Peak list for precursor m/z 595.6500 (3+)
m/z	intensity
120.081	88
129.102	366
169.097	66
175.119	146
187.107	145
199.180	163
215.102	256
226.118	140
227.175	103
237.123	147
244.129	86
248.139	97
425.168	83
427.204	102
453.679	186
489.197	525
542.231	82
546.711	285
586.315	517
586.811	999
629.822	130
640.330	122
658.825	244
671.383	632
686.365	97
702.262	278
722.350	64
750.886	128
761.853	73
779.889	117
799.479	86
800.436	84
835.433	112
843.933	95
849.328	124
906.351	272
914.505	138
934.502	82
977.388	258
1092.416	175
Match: ILLEPATDKDGNENKK
Conf.: 0.60
Marked peaks: [(129.102, "y1-18"), (199.180, "a2"), (227.175, "b2"), (658.825, "y12^2+"), (779.889, "y14^2+")]

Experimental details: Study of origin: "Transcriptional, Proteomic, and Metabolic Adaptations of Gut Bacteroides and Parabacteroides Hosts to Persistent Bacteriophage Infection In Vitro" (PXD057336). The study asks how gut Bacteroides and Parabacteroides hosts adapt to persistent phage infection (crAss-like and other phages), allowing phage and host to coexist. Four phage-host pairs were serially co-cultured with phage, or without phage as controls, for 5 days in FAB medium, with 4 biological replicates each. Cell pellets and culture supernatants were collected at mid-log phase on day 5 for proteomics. Protease: trypsin. The measurements used Orbitrap Exploris 480 as the mass spectrometer and HCD for fragmentation.